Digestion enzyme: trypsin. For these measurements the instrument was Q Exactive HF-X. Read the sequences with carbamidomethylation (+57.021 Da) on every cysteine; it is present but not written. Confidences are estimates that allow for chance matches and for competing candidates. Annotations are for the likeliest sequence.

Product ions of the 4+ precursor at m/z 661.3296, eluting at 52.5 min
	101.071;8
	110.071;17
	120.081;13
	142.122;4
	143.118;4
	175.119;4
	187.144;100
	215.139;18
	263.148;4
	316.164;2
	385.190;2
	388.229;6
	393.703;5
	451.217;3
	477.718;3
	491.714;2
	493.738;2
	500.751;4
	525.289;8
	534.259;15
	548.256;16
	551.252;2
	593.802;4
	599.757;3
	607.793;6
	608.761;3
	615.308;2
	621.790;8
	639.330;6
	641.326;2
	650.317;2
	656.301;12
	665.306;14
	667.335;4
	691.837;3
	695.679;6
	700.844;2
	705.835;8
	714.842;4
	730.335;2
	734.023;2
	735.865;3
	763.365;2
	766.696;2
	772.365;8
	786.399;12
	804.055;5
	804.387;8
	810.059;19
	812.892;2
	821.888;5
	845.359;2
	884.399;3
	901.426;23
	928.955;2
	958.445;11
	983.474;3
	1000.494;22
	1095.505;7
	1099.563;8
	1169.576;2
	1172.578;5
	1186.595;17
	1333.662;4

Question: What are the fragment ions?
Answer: y1+ 175.12; y3+ 388.23; y4+ 525.29; y4++ 263.15; y5+ 639.33; y6+ 786.40; y6++ 393.70; y7+ 901.43; y7++ 451.22; y8+ 1000.49; y8++ 500.75; y9+ 1099.56; y10+ 1186.60; y10++ 593.80; y11+ 1333.66; y11++ 667.34; y12++ 735.87; y17+++ 695.68; y18+++ 734.02; y20+++ 810.06; y20++++ 607.79; b2+ 215.14; b10+ 1172.58; b13++ 772.37; b16++ 928.96; y6-NH3++ 385.19; y7-NH3+ 884.40; y8-NH3+ 983.47; y10-NH3+ 1169.58; b13-H2O++ 763.37; a2+ 187.14; imm(H) 110.07; imm(F) 120.08

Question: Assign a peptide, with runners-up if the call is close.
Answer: TILDDLRTEDHFSVVDFNHNVR (prob. 0.99)